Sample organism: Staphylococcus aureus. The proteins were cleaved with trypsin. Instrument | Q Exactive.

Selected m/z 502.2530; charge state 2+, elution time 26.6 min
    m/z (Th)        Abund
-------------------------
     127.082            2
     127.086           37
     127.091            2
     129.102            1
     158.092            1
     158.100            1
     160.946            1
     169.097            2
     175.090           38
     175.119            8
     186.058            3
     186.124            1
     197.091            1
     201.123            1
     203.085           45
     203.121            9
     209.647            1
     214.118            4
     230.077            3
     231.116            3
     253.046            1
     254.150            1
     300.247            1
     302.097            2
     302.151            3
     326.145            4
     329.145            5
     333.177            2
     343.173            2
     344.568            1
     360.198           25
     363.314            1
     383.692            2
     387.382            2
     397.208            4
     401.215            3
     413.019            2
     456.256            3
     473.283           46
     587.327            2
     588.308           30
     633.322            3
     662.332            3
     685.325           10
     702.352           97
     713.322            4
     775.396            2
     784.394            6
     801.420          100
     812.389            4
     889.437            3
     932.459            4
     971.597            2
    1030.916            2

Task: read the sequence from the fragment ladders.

From precursor m/z 502.2530 and charge 2+, the neutral mass comes to 1002.491 Da.

The y-ion series, read from the C-terminus, with a start of 19.018 (water plus a proton):
y1 175.119: +156.101 = R
y3 360.198: +185.079 = a gap consistent with A + N, or G + Q
y4 473.283: +113.085 = L/I
y5 588.308: +115.025 = D
y6 702.352: +114.044 = N
y7 801.420: +99.068 = V
y8 932.459: +131.039 = M
From the last y ion up to MH+: 71.04 = A

Start at 1.007 (a proton) and follow the b series from the N-terminus:
b2 203.085: +202.078 = a gap consistent with A + M, or C + V, or D + S, or T + T
b3 302.151: +99.066 = V

Reading, N- to C-terminus: AMVNDL<gap 185.079>R (unresolved stretches are given as masses). L = Leu or Ile.

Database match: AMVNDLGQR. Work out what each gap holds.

185.079 Da is GQ, whose residues add up to 185.080.
The whole peptide comes to 1002.492 Da, against 1002.491 measured.

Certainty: 0.99
Peak annotations:
- y1-NH3+, 158.092
- a2+, 175.090
- y1+, 175.119
- int. VN-CO, 186.124
- b2+, 203.085
- int. MV-CO, 203.121
- int. VN, 214.118
- int. ND, 230.077
- int. MV, 231.116
- b3+, 302.151
- int. VND, 329.145
- y3-NH3+, 343.173
- y3+, 360.198
- y7++, 401.215
- y4-NH3+, 456.256
- y4+, 473.283
- y5+, 588.308
- y6-NH3+, 685.325
- y6+, 702.352
- y7-NH3+, 784.394
- y7+, 801.420
- y8+, 932.459